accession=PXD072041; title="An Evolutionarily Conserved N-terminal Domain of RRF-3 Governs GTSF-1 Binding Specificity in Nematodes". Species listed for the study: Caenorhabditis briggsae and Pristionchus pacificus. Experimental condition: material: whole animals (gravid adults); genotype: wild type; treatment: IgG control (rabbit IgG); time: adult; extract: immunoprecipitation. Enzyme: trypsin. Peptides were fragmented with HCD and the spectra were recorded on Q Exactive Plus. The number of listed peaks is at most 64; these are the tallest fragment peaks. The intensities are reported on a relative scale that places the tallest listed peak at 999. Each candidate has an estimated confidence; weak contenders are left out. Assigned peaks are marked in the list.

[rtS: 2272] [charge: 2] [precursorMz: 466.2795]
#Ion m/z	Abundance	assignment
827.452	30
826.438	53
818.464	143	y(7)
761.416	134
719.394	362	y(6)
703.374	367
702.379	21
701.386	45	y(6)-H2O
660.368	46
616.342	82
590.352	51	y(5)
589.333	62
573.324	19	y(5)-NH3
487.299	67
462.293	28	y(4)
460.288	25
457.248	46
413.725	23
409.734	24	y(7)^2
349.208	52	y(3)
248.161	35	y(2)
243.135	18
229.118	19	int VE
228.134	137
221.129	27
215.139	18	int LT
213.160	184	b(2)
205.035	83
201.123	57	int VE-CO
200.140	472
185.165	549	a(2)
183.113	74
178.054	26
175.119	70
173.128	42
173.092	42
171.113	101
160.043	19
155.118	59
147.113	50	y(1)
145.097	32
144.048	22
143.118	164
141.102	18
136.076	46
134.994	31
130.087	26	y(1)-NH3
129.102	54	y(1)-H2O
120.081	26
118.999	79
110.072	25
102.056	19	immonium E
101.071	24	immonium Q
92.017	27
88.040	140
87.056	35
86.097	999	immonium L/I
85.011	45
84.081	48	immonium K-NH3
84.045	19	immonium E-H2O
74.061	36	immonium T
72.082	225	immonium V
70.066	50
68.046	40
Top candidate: IVEQLTTK (almost certain)
Modifications: none
Theoretical neutral mass: 930.5386 Da
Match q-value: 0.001
Source protein: Aminomethyltransferase (WBGene00108552, A0A2A6CRY8)